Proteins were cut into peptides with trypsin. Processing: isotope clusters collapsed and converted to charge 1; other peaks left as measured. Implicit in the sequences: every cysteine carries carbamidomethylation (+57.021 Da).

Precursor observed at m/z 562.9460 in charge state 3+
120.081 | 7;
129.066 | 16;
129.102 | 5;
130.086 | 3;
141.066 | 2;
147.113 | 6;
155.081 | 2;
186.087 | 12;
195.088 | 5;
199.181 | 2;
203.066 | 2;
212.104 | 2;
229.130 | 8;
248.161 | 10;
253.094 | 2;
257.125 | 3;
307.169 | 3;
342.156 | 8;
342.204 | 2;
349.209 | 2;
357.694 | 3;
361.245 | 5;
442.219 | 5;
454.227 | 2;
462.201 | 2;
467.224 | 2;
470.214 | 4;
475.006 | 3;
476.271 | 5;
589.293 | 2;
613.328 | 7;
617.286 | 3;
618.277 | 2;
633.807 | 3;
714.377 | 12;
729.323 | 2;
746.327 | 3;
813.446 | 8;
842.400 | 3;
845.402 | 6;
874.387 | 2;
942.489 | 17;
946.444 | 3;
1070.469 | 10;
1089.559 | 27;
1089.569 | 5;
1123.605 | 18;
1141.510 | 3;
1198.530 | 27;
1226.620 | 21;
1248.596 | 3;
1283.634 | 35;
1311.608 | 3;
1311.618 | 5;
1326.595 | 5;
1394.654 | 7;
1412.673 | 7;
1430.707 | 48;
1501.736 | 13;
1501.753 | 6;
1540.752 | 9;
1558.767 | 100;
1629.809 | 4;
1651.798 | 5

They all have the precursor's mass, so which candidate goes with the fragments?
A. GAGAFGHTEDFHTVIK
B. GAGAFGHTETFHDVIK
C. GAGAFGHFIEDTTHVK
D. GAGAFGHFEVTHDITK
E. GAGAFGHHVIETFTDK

The answer is D.

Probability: 99%
Fragment matches: 1558.767 = y14, 1430.707 = y12, 1283.634 = y11, 1089.559 = y9, 1226.620 = y10, 942.489 = y8, 129.066 = b2, 1501.736 = y13, 186.087 = b3, 714.377 = y6, 248.161 = y2, 1540.752 = y14-18, 813.446 = y7, 342.156 = internal FGH, 229.130 = a4, 613.328 = y5, 120.081 = immonium F, 147.113 = y1, 476.271 = y4, 195.088 = internal GH, 361.245 = y3, 1326.595 = b13, 129.102 = y1-18, 1629.809 = y15, 257.125 = b4, 130.086 = y1-17, 307.169 = y5^2+, 357.694 = y6^2+, 633.807 = y11-17^2+, 874.387 = b9, 253.094 = internal HD, 467.224 = internal EVTH